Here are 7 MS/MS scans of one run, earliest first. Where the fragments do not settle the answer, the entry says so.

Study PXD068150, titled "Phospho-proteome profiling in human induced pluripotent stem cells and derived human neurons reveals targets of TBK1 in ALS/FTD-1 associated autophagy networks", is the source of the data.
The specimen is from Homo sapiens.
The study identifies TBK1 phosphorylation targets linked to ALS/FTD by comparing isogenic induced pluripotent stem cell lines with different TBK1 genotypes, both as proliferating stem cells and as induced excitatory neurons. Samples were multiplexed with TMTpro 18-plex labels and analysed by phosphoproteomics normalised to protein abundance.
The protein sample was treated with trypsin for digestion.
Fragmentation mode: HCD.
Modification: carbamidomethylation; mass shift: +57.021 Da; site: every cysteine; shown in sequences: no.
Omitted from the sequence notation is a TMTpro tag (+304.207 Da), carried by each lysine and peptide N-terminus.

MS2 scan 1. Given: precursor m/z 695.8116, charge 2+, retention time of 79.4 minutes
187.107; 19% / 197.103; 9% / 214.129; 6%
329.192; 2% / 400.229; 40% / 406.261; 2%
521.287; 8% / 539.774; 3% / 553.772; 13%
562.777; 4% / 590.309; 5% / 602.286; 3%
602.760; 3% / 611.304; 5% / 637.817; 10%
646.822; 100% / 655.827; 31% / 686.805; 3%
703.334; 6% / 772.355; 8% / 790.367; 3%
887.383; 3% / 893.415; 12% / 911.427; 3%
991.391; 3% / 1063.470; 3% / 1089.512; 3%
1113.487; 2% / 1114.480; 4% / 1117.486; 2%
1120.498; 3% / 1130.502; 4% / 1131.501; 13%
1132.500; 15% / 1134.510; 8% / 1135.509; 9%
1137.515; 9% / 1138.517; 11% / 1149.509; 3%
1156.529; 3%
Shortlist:
- TDS(+79.97)TSDGRPA	98%
Modifications: phosphorylation on S3
Error: -0.8 ppm
Observed mass: 1389.609 Da
Fragment assignments:
187.107; 19% [y2] / 197.103; 9% [n/a] / 214.129; 6% [int GR]
329.192; 2% [n/a] / 400.229; 40% [y4] / 406.261; 2% [b1]
521.287; 8% [b2] / 539.774; 3% [n/a] / 553.772; 13% [b8-H3PO4²⁺]
562.777; 4% [n/a] / 590.309; 5% [b3-H3PO4] / 602.286; 3% [y6]
602.760; 3% [b8²⁺] / 611.304; 5% [n/a] / 637.817; 10% [n/a]
646.822; 100% [p-H3PO4²⁺] / 655.827; 31% [n/a] / 686.805; 3% [p-H2O²⁺]
703.334; 6% [y7] / 772.355; 8% [y8-H3PO4] / 790.367; 3% [n/a]
887.383; 3% [y9-H3PO4] / 893.415; 12% [b6-H3PO4] / 911.427; 3% [n/a]
991.391; 3% [b6] / 1063.470; 3% [n/a] / 1089.512; 3% [n/a]
1113.487; 2% [n/a] / 1114.480; 4% [n/a] / 1117.486; 2% [n/a]
1120.498; 3% [n/a] / 1130.502; 4% [n/a] / 1131.501; 13% [n/a]
1132.500; 15% [n/a] / 1134.510; 8% [n/a] / 1135.509; 9% [n/a]
1137.515; 9% [n/a] / 1138.517; 11% [n/a] / 1149.509; 3% [n/a]
1156.529; 3% [n/a]

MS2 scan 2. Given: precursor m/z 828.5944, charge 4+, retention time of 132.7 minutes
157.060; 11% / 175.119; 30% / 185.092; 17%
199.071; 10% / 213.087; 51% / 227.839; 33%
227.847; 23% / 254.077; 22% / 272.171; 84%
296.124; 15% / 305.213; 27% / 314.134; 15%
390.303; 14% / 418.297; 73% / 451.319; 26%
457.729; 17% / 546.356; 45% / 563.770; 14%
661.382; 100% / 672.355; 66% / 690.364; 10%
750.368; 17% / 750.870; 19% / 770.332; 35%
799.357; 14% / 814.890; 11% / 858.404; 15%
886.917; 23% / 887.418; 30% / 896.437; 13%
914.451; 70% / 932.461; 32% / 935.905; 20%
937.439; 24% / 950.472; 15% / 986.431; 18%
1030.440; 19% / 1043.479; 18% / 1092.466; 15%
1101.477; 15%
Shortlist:
- LQDS(+79.97)SDPDTGSEEEGSSRLS(+79.97)PPHS(+79.97)PR	40%
- LQDSS(+79.97)DPDTGSEEEGSSRLS(+79.97)PPHS(+79.97)PR	25%
- LQDS(+79.97)SDPDTGSEEEGSS(+79.97)RLSPPHS(+79.97)PR	5%
- LQDS(+79.97)SDPDTGSEEEGS(+79.97)SRLSPPHS(+79.97)PR	5%
- other	25%
Observed mass: 3310.348 Da
Fragment assignments (first sequence):
157.060; 11% [n/a] / 175.119; 30% [y1] / 185.092; 17% [int DP-CO]
199.071; 10% [n/a] / 213.087; 51% [int DP] / 227.839; 33% [n/a]
227.847; 23% [n/a] / 254.077; 22% [n/a] / 272.171; 84% [y2]
296.124; 15% [int PDT-H2O] / 305.213; 27% [whole tag] / 314.134; 15% [int PDT]
390.303; 14% [a1] / 418.297; 73% [b1] / 451.319; 26% [n/a]
457.729; 17% [n/a] / 546.356; 45% [b2] / 563.770; 14% [n/a]
661.382; 100% [b3] / 672.355; 66% [y6-H3PO4] / 690.364; 10% [n/a]
750.368; 17% [n/a] / 750.870; 19% [n/a] / 770.332; 35% [y6]
799.357; 14% [y14-H3PO4²⁺] / 814.890; 11% [n/a] / 858.404; 15% [n/a]
886.917; 23% [n/a] / 887.418; 30% [n/a] / 896.437; 13% [n/a]
914.451; 70% [n/a] / 932.461; 32% [b6-H3PO4] / 935.905; 20% [y17-H3PO4²⁺]
937.439; 24% [n/a] / 950.472; 15% [n/a] / 986.431; 18% [y18-H3PO4²⁺]
1030.440; 19% [b6] / 1043.479; 18% [n/a] / 1092.466; 15% [y20-H3PO4²⁺]
1101.477; 15% [n/a]

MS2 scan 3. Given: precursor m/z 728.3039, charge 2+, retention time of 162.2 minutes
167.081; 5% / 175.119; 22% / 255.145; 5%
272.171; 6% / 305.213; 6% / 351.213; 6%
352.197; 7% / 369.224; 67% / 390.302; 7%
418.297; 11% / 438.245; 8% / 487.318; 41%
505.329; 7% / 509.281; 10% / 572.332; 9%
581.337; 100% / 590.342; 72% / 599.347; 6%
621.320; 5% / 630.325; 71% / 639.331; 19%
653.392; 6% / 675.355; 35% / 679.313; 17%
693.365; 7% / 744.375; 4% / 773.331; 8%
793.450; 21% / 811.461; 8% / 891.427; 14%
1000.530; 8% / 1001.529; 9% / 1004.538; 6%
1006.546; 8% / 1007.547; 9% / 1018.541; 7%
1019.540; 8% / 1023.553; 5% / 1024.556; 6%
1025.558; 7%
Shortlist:
- LS(+79.97)PS(+79.97)AS(+79.97)PPR	99%
Modifications: phosphorylation on S2, phosphorylation on S4 and phosphorylation on S6
Error: -0.1 ppm
Observed mass: 1454.593 Da
Fragment assignments:
167.081; 5% [n/a] / 175.119; 22% [y1] / 255.145; 5% [y2-NH3]
272.171; 6% [y2] / 305.213; 6% [whole tag] / 351.213; 6% [y3-H2O]
352.197; 7% [y3-NH3] / 369.224; 67% [y3] / 390.302; 7% [a1]
418.297; 11% [b1] / 438.245; 8% [y4-H3PO4] / 487.318; 41% [b2-H3PO4]
505.329; 7% [n/a] / 509.281; 10% [y5-H3PO4] / 572.332; 9% [n/a]
581.337; 100% [n/a] / 590.342; 72% [n/a] / 599.347; 6% [n/a]
621.320; 5% [n/a] / 630.325; 71% [n/a] / 639.331; 19% [n/a]
653.392; 6% [n/a] / 675.355; 35% [n/a] / 679.313; 17% [p-H3PO4²⁺]
693.365; 7% [n/a] / 744.375; 4% [n/a] / 773.331; 8% [y7-H3PO4]
793.450; 21% [n/a] / 811.461; 8% [n/a] / 891.427; 14% [n/a]
1000.530; 8% [n/a] / 1001.529; 9% [n/a] / 1004.538; 6% [n/a]
1006.546; 8% [n/a] / 1007.547; 9% [n/a] / 1018.541; 7% [n/a]
1019.540; 8% [n/a] / 1023.553; 5% [n/a] / 1024.556; 6% [n/a]
1025.558; 7% [n/a]

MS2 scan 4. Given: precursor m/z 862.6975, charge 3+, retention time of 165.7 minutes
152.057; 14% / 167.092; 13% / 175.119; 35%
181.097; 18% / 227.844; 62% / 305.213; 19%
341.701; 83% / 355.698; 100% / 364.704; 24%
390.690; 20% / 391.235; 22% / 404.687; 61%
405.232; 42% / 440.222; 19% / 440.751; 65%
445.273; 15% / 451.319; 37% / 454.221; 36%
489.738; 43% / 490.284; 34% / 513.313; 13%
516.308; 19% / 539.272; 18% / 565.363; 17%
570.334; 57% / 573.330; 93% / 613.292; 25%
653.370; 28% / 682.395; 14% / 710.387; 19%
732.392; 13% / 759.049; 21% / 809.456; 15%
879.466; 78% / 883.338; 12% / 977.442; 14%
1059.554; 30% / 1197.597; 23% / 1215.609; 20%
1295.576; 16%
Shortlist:
- AS(+79.97)AGHVAVSS(+79.97)PT(+79.97)PET(+79.97)GPLQR	60%
- AS(+79.97)AGHVAVS(+79.97)SPT(+79.97)PET(+79.97)GPLQR	20%
- AS(+79.97)AGHVAVS(+79.97)S(+79.97)PTPET(+79.97)GPLQR	10%
Observed mass: 2585.071 Da
Fragment assignments (first sequence):
152.057; 14% [n/a] / 167.092; 13% [n/a] / 175.119; 35% [y1]
181.097; 18% [n/a] / 227.844; 62% [n/a] / 305.213; 19% [whole tag]
341.701; 83% [n/a] / 355.698; 100% [b5-H3PO4²⁺] / 364.704; 24% [n/a]
390.690; 20% [n/a] / 391.235; 22% [n/a] / 404.687; 61% [b5²⁺]
405.232; 42% [b6-H3PO4²⁺] / 440.222; 19% [n/a] / 440.751; 65% [b7-H3PO4²⁺]
445.273; 15% [b2-H3PO4] / 451.319; 37% [n/a] / 454.221; 36% [b6²⁺]
489.738; 43% [b7²⁺] / 490.284; 34% [b8-H3PO4²⁺] / 513.313; 13% [y4]
516.308; 19% [b3-H3PO4] / 539.272; 18% [b8²⁺] / 565.363; 17% [n/a]
570.334; 57% [y5] / 573.330; 93% [b4-H3PO4] / 613.292; 25% [n/a]
653.370; 28% [y6-H3PO4] / 682.395; 14% [n/a] / 710.387; 19% [b5-H3PO4]
732.392; 13% [n/a] / 759.049; 21% [n/a] / 809.456; 15% [b6-H3PO4]
879.466; 78% [y8-H3PO4] / 883.338; 12% [n/a] / 977.442; 14% [y8]
1059.554; 30% [n/a] / 1197.597; 23% [n/a] / 1215.609; 20% [n/a]
1295.576; 16% [n/a]

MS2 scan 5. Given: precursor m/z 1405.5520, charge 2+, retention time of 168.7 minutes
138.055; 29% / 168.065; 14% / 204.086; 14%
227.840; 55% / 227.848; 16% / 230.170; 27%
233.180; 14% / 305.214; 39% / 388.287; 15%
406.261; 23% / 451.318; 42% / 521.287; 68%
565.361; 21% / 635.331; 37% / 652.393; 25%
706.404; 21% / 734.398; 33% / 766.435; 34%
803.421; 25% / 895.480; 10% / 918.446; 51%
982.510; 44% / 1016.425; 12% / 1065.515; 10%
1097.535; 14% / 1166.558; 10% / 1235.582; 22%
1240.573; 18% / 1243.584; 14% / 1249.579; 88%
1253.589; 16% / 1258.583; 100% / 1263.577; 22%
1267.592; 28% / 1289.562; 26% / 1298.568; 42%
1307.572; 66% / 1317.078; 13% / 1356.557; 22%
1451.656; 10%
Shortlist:
- TDNVS(+79.97)DFS(+79.97)ESS(+79.97)DSENSNK	80%
- TDNVS(+79.97)DFS(+79.97)ES(+79.97)SDSENSNK	15%
Observed mass: 2809.089 Da
Fragment assignments (first sequence):
138.055; 29% [n/a] / 168.065; 14% [n/a] / 204.086; 14% [n/a]
227.840; 55% [n/a] / 227.848; 16% [n/a] / 230.170; 27% [n/a]
233.180; 14% [n/a] / 305.214; 39% [whole tag] / 388.287; 15% [n/a]
406.261; 23% [b1] / 451.318; 42% [y1] / 521.287; 68% [b2]
565.361; 21% [y2] / 635.331; 37% [b3] / 652.393; 25% [y3]
706.404; 21% [a4] / 734.398; 33% [b4] / 766.435; 34% [y4]
803.421; 25% [b5-H3PO4] / 895.480; 10% [y5] / 918.446; 51% [b6-H3PO4]
982.510; 44% [y6] / 1016.425; 12% [b6] / 1065.515; 10% [b7-H3PO4]
1097.535; 14% [y7] / 1166.558; 10% [y8-H3PO4] / 1235.582; 22% [n/a]
1240.573; 18% [n/a] / 1243.584; 14% [n/a] / 1249.579; 88% [n/a]
1253.589; 16% [y9-H3PO4] / 1258.583; 100% [n/a] / 1263.577; 22% [n/a]
1267.592; 28% [n/a] / 1289.562; 26% [n/a] / 1298.568; 42% [n/a]
1307.572; 66% [n/a] / 1317.078; 13% [n/a] / 1356.557; 22% [p-H3PO4²⁺]
1451.656; 10% [n/a]

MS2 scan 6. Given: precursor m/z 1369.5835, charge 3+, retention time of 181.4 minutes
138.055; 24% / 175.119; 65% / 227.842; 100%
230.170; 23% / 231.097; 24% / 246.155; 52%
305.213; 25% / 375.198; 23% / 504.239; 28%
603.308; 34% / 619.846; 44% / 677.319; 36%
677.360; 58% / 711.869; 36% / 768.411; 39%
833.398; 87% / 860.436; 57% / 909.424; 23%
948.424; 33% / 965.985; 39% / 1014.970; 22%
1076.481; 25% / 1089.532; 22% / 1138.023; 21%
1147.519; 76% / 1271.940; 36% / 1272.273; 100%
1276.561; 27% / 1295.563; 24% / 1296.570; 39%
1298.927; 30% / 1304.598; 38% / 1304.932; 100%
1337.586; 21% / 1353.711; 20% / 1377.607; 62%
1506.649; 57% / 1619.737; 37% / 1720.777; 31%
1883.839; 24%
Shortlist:
- T(+79.97)VDEEVDENSSGM(+15.99)FAAEETGEALSEETTAGEQSTR	60%
- other	40%
Observed mass: 4105.729 Da
Fragment assignments:
138.055; 24% [n/a] / 175.119; 65% [y1] / 227.842; 100% [n/a]
230.170; 23% [n/a] / 231.097; 24% [n/a] / 246.155; 52% [n/a]
305.213; 25% [whole tag] / 375.198; 23% [n/a] / 504.239; 28% [n/a]
603.308; 34% [n/a] / 619.846; 44% [n/a] / 677.319; 36% [y6]
677.360; 58% [n/a] / 711.869; 36% [n/a] / 768.411; 39% [n/a]
833.398; 87% [n/a] / 860.436; 57% [b5-H3PO4] / 909.424; 23% [n/a]
948.424; 33% [y18²⁺] / 965.985; 39% [n/a] / 1014.970; 22% [n/a]
1076.481; 25% [n/a] / 1089.532; 22% [n/a] / 1138.023; 21% [n/a]
1147.519; 76% [n/a] / 1271.940; 36% [n/a] / 1272.273; 100% [n/a]
1276.561; 27% [n/a] / 1295.563; 24% [y12] / 1296.570; 39% [n/a]
1298.927; 30% [n/a] / 1304.598; 38% [n/a] / 1304.932; 100% [n/a]
1337.586; 21% [n/a] / 1353.711; 20% [n/a] / 1377.607; 62% [n/a]
1506.649; 57% [n/a] / 1619.737; 37% [n/a] / 1720.777; 31% [n/a]
1883.839; 24% [n/a]

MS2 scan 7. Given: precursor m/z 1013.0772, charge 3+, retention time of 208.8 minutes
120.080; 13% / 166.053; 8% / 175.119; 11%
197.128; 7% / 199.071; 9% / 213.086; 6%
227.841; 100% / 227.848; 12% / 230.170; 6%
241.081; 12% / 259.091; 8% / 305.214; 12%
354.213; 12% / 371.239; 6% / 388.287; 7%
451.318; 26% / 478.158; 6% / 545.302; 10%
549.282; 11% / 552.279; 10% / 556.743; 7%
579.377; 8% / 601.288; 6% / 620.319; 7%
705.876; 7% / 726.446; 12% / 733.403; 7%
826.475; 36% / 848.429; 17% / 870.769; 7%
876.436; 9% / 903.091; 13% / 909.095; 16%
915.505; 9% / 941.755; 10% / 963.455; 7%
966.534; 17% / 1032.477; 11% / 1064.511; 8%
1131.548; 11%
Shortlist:
- EDALDDS(+79.97)VSS(+79.97)SS(+79.97)VHAS(+79.97)PLASSPVR	15%
- EDALDDS(+79.97)VS(+79.97)S(+79.97)SSVHAS(+79.97)PLASSPVR	15%
- EDALDDS(+79.97)VS(+79.97)SSS(+79.97)VHAS(+79.97)PLASSPVR	15%
- EDALDDS(+79.97)VSS(+79.97)S(+79.97)SVHAS(+79.97)PLASSPVR	10%
- other	45%
Observed mass: 3036.210 Da
Fragment assignments (first sequence):
120.080; 13% [n/a] / 166.053; 8% [n/a] / 175.119; 11% [y1]
197.128; 7% [n/a] / 199.071; 9% [n/a] / 213.086; 6% [n/a]
227.841; 100% [n/a] / 227.848; 12% [n/a] / 230.170; 6% [n/a]
241.081; 12% [n/a] / 259.091; 8% [n/a] / 305.214; 12% [whole tag]
354.213; 12% [y3-NH3] / 371.239; 6% [y3] / 388.287; 7% [n/a]
451.318; 26% [n/a] / 478.158; 6% [n/a] / 545.302; 10% [y5]
549.282; 11% [b2] / 552.279; 10% [n/a] / 556.743; 7% [n/a]
579.377; 8% [n/a] / 601.288; 6% [y11²⁺] / 620.319; 7% [b3]
705.876; 7% [n/a] / 726.446; 12% [n/a] / 733.403; 7% [b4]
826.475; 36% [y8] / 848.429; 17% [b5] / 870.769; 7% [n/a]
876.436; 9% [n/a] / 903.091; 13% [n/a] / 909.095; 16% [n/a]
915.505; 9% [n/a] / 941.755; 10% [n/a] / 963.455; 7% [b6]
966.534; 17% [y10-H3PO4] / 1032.477; 11% [b7-H3PO4] / 1064.511; 8% [y10]
1131.548; 11% [b8-H3PO4]